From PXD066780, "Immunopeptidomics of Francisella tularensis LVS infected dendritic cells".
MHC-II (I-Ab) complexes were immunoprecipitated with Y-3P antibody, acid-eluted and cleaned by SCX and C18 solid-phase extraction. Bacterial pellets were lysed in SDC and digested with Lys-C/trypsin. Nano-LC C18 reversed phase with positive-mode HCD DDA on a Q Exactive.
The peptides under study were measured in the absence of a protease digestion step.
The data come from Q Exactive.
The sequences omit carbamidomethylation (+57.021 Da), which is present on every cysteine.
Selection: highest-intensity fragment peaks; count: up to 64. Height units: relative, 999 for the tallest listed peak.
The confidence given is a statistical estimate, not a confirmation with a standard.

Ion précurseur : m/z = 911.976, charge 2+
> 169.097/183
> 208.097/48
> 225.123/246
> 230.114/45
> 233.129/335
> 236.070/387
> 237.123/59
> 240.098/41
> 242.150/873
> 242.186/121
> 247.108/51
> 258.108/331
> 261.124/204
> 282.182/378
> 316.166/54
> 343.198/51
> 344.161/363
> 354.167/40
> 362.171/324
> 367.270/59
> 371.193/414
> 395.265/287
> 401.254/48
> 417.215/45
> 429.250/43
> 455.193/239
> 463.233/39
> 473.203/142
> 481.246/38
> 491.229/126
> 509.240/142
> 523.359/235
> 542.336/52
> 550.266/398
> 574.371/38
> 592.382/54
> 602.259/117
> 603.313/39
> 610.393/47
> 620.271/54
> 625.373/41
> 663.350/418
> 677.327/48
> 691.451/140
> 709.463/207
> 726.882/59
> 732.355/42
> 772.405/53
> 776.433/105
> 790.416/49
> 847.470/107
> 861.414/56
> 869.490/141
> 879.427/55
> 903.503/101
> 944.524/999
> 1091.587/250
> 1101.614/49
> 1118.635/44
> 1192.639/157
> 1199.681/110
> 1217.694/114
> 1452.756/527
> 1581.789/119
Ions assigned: 944.524: y9 | 242.150: b2 | 1452.756: y13 | 663.350: y6 | 371.193: b3 | 550.266: y5 | 236.070: y2 | 282.182: int. PAI | 344.161: int. PYT-H2O | 233.129: int. PY-CO | 258.108: int. QE | 362.171: int. PYT | 395.265: int. PAIL | 1091.587: y10 | 225.123: b2-NH3 | 523.359: int. PAILK | 261.124: int. PY | 169.097: int. PA | 1192.639: y11 | 509.240: int. PYTF | 242.186: int. LK | 1581.789: y14 | 847.470: y8 | 776.433: y7 | 726.882: y13(2+) | 861.414: b7-H2O | 879.427: b7 | 316.166: int. FPA | 343.198: a3 | 677.327: int. PYTFPA | 610.393: int. PAILKS | 417.215: int. TFPA | 230.114: int. QE-CO | 429.250: int. FPAI | 732.355: b6 | 240.098: int. QE-H2O | 354.167: b3-NH3
Best candidate: IQEPYTFPAILKSVCG, 0.99
Modified residues: only the fixed ones
Chemical formula: C84H131N19O24S
Intensity explained: 79%
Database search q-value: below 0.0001
Neutral mass: 1821.937 Da
Residues whose order the peaks leave open: I1-Q2, P4-Y5, K12-V14, C15-G16